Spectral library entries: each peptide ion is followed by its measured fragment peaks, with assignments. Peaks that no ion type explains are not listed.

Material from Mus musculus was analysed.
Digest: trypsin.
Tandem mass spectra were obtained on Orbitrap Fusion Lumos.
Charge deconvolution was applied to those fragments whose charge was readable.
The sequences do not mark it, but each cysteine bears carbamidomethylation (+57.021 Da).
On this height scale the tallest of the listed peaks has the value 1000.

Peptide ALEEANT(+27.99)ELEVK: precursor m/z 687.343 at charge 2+
129.102|28 (y1-H2O)
147.113|88 (y1)
157.133|609 (a2)
185.128|434 (b2)
186.087|123 (internal AN)
215.139|31 (internal LE-CO)
231.097|42 (internal EE-CO)
241.081|51 (internal EE-H2O)
243.133|63 (internal LE)
246.181|87 (y2)
259.092|113 (internal EE)
312.119|42 (internal EEA-H2O)
314.170|137 (b3)
330.129|41 (internal EEA)
357.213|51 (y3-H2O)
372.177|30 (internal LEE)
375.223|94 (y3)
443.213|66 (b4)
488.308|107 (y4)
514.250|26 (b5)
617.350|69 (y5)
728.382|171 (y6-H2O)
746.392|84 (y6)
843.408|40 (y7-NH3)
860.435|449 (y7)
914.448|29 (y8-NH3)
931.472|731 (y8)
1042.508|70 (y9-H2O)
1060.515|820 (y9)
1171.544|184 (y10-H2O)
1189.556|1000 (y10)
Match probability: 0.90